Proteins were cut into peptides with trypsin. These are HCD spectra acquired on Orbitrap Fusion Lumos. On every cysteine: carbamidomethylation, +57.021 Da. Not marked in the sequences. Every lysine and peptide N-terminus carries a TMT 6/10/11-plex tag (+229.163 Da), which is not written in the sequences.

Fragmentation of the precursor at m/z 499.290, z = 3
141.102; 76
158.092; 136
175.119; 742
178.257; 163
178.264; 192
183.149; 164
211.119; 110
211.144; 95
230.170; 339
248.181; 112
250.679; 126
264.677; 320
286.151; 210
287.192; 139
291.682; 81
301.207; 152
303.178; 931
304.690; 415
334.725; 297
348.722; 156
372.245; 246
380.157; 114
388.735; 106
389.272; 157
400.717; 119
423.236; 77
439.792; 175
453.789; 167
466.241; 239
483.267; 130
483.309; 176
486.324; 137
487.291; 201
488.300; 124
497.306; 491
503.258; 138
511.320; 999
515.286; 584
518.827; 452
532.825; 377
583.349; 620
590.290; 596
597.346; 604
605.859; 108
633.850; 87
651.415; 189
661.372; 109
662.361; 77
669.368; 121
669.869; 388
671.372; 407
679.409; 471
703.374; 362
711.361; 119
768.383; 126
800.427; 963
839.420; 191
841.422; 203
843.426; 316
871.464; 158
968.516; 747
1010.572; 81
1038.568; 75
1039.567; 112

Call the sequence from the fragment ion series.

The precursor ion at m/z 499.290 carries charge 3+, so its neutral mass is 1494.848 Da.

y ions, from the C-terminus, starting at water plus a proton (19.018):
y1 175.119: +156.101 = R
y2 303.178: +128.059 = Q
y4 503.258: +200.080 = a gap that could be A + E
y5 590.290: +87.032 = S
y6 703.374: +113.084 = L/I
y7 800.427: +97.053 = P
y8 871.464: +71.037 = A
y9 968.516: +97.052 = P
Delta mass, final y ion to intact peptide (MH+): 527.34 = an unread stretch

We read the b series from the N-terminus, starting from a proton (1.007):
b1 301.207: +300.200 = A with the terminal +229.16
b2 372.245: +71.038 = A

Between the cleavages of b 372.245 and y 968.516, by the precursor mass: 156.10 = R

That gives AARPAPLS[200.080 Da]QR; these steps do not settle the rest. Leu and Ile weigh the same, so both are written L.

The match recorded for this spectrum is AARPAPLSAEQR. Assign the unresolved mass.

The gap of 200.080 is AE, calculated 200.080.
Whole peptide: calculated 1494.847 Da, measured 1494.848.

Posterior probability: 99%
Assignments: 511.320 (b3-17), 800.427 (y7), 303.178 (y2), 968.516 (y9), 175.119 (y1), 597.346 (b10^2), 590.290 (y5), 497.306 (b8^2), 679.409 (b5-17), 304.690 (b4-17^2), 532.825 (b9^2), 703.374 (y6), 230.170 (tag ion), 264.677 (b3^2), 372.245 (b2), 286.151 (y2-17), 453.789 (b7^2), 183.149 (internal-PL-28), 871.464 (y8), 348.722 (b5^2), 301.207 (b1), 503.258 (y4), 158.092 (y1-17), 488.300 (b8-18^2), 400.717 (y7^2), 661.372 (b11^2), 388.735 (b6-17^2), 211.144 (internal-PL)